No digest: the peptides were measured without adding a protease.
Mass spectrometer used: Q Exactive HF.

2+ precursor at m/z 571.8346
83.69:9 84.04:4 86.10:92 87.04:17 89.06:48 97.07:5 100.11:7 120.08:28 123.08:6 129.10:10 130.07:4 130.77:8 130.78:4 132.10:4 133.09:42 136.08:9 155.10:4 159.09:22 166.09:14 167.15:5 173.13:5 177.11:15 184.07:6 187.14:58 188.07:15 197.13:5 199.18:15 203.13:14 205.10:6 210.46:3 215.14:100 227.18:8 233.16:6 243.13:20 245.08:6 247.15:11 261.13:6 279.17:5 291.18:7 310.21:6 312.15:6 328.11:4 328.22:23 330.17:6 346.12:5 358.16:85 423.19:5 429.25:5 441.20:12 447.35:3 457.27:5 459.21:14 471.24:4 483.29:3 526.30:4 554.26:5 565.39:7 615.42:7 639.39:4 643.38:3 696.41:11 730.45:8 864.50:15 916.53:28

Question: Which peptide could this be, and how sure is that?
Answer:
- FPAPILGPALF: 99%

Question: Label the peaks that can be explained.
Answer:
mz,ion
166.09,y1
279.17,y2
730.45,y7
526.30,b5
639.39,b6
696.41,b7
864.50,b9
429.25,y4-H2O
86.10,imm. L/I
120.08,imm. F

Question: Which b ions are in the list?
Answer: b5, b6, b7 and b9.

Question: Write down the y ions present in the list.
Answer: y1, y2 and y7.